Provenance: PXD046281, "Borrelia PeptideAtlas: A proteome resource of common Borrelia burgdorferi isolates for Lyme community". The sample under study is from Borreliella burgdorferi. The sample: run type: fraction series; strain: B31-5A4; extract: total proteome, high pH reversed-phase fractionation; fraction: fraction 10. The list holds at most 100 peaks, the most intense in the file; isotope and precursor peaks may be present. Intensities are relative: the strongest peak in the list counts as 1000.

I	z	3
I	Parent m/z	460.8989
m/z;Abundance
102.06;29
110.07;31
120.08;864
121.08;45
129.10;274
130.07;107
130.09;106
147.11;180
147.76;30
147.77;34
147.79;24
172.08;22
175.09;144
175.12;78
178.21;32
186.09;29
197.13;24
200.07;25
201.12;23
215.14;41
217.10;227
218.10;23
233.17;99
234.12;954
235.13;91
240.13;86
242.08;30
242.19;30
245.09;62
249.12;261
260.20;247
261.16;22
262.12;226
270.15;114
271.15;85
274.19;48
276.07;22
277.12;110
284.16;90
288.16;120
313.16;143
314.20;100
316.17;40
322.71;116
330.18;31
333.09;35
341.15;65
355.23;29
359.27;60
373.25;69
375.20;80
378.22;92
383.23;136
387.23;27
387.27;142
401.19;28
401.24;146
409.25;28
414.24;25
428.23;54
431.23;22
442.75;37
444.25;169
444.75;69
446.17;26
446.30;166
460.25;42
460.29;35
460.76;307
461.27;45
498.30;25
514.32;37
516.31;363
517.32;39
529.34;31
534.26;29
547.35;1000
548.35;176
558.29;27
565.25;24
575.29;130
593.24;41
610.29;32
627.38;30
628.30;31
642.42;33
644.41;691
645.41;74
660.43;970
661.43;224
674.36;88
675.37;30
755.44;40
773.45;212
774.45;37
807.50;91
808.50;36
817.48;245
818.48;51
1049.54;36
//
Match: HY(ph)INEN(deam)IRLK
Confidence in the match: 90%
Runners-up: -
Elemental formula: C58H94N17O20P
Intensity explained: 21%
Residues whose order the peaks leave open: H1-I3, N6-R8
Peak identities: y5 = 644.41; y1-H2O = 129.10; y2 = 260.20; y6 = 773.45; y1 = 147.11; y7(2+) = 444.25; y5(2+) = 322.71; y1-NH3 = 130.09; y5-NH3(2+) = 314.20; y6-H2O(2+) = 378.22; y5 M+1 = 645.41; y7(2+) M+1 = 444.75; y6-H2O = 755.44; y6 M+1 = 774.45; imm H = 110.07; y5-NH3 = 627.38; y2-H2O = 242.19; imm E = 102.06; y6(2+) = 387.23